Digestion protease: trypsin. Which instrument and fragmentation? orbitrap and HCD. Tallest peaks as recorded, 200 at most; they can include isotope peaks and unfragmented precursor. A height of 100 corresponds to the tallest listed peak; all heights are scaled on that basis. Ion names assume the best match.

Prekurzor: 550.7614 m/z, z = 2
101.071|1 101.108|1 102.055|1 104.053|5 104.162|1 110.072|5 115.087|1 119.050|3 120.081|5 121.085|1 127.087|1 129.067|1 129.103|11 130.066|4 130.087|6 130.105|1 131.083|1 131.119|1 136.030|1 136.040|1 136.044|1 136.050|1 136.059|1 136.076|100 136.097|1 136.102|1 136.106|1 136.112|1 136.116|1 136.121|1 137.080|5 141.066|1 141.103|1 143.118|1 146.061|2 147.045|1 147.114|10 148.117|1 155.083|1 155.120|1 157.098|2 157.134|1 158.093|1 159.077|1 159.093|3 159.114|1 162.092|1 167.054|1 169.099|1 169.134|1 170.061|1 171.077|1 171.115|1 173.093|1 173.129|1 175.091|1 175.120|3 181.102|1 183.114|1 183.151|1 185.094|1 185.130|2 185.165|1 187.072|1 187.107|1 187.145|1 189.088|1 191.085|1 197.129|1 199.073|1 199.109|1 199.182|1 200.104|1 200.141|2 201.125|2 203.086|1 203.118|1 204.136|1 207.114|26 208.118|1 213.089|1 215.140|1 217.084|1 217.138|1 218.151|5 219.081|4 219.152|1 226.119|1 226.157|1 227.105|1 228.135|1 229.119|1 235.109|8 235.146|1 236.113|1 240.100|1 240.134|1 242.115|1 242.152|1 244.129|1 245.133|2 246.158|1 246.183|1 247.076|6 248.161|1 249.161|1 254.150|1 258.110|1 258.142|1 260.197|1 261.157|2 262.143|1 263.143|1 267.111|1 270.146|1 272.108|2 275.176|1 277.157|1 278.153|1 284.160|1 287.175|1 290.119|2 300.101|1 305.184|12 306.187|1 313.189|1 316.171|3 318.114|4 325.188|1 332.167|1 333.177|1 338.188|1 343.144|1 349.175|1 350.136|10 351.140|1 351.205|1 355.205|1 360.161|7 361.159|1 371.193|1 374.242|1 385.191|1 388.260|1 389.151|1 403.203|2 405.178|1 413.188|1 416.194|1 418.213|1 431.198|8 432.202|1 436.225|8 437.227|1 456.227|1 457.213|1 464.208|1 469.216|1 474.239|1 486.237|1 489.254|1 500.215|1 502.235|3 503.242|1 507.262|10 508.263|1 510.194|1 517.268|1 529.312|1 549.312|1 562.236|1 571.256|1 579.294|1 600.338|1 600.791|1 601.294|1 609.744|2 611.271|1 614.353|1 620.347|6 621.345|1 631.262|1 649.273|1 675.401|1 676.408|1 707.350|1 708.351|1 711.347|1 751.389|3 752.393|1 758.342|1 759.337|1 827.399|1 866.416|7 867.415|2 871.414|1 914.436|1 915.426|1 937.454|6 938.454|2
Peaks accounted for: y1 +K 147.114; y2 +A 218.151; y3 +S 305.184; y4 +M 436.225; y5 +A 507.262; y6 +L 620.347; y7 +M 751.389; y8 +D 866.416; y9 +A 937.454; b2 +YA 235.109; b3 +D 350.136; y1-H2O 129.103; y1-NH3 130.087; y2-H2O 200.141; y2-NH3 201.125; y3-H2O 287.175; y4-H2O 418.213; y5-H2O 489.254; y5-H2O(2+) 245.133; a2 207.114; int. SA-CO 131.083; int. SA-H2O 141.066; int. LA-CO 157.134; int. SA 159.077; int. AM-CO 175.091; int. LA 185.130; int. AD 187.072; int. MS-CO 191.085; int. AM 203.086; int. MS 219.081; int. DM 247.076; int. AMS-H2O 272.108; int. AMS 290.119; int. MLA 316.171; int. ADM 318.114; int. DML 360.161; int. AMSA 361.159; int. LAMS 403.203; int. ADML 431.198; K immonium 101.108; M immonium 104.053; Y immonium 136.076; y1-H2O+i 130.105; y1+i 148.117; a2+i 208.118; b2+i 236.113; y3+i 306.187; b3+i 351.140; int. ADML+i 432.202; y4+i 437.227; y5+i 508.263; y6+i 621.345; y7+i 752.393; y8+i 867.415; y9+i 938.454
Candidate sequences:
* YADMLAMSAK | very strong
Modified residues: none
Theoretical neutral mass: 1099.5042 Da
Precursor error: +3.7 ppm
Intensity explained: 70%
Observed mass: 1099.508 Da